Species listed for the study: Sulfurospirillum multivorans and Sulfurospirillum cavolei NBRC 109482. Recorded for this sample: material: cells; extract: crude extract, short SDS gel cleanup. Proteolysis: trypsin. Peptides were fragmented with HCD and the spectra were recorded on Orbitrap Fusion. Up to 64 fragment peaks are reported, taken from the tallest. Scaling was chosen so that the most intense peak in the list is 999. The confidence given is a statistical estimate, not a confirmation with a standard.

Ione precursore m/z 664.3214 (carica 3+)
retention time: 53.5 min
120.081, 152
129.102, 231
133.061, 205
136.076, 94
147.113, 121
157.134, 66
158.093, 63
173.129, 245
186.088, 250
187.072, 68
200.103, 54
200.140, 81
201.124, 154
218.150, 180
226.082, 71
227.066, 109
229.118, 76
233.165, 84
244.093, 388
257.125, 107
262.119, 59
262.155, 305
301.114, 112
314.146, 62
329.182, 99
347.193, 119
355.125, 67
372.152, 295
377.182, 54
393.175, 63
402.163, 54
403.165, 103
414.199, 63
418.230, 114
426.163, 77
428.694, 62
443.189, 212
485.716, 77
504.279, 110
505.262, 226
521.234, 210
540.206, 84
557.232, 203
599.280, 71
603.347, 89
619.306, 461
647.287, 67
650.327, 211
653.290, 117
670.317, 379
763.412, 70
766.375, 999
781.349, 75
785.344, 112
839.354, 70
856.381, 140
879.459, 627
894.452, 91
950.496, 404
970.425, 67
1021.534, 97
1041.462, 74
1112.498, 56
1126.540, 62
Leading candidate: DQQANIDANAALFNSAEAK 0.99
Molecular formula: C83H131N25O32; Explained intensity: 76%; Taxon: Sulfurospirillum multivorans; Observed mass: 1989.942 Da; Stretches of unproven order: D1-Q2
Ion assignments:
120.081, 152 (imm. F)
129.102, 231 (y1-H2O)
133.061, 205 (?)
136.076, 94 (?)
147.113, 121 (y1)
157.134, 66 (?)
158.093, 63 (internal AN-CO)
173.129, 245 (?)
186.088, 250 (internal AN)
187.072, 68 (internal DA)
200.103, 54 (internal QA)
200.140, 81 (y2-H2O)
201.124, 154 (y2-NH3)
218.150, 180 (y2)
226.082, 71 (b2-H2O)
227.066, 109 (b2-NH3)
229.118, 76 (internal ID)
233.165, 84 (?)
244.093, 388 (b2)
257.125, 107 (internal QQ)
262.119, 59 (internal FN)
262.155, 305 (?)
301.114, 112 (internal DAN)
314.146, 62 (internal QAN)
329.182, 99 (y3-H2O)
347.193, 119 (y3)
355.125, 67 (b3-NH3)
372.152, 295 (b3)
377.182, 54 (?)
393.175, 63 (?)
402.163, 54 (internal NSAE)
403.165, 103 (?)
414.199, 63 (internal ANID)
418.230, 114 (y4)
426.163, 77 (b4-NH3)
428.694, 62 (?)
443.189, 212 (b4)
485.716, 77 (?)
504.279, 110 (?)
505.262, 226 (y5)
521.234, 210 (?)
540.206, 84 (b5-NH3)
557.232, 203 (b5)
599.280, 71 (?)
603.347, 89 (?)
619.306, 461 (y6)
647.287, 67 (?)
650.327, 211 (?)
653.290, 117 (b6-NH3)
670.317, 379 (b6)
763.412, 70 (?)
766.375, 999 (y7)
781.349, 75 (?)
785.344, 112 (b7)
839.354, 70 (b8-NH3)
856.381, 140 (b8)
879.459, 627 (y8)
894.452, 91 (?)
950.496, 404 (y9)
970.425, 67 (b9)
1021.534, 97 (y10)
1041.462, 74 (b10)
1112.498, 56 (b11)
1126.540, 62 (?)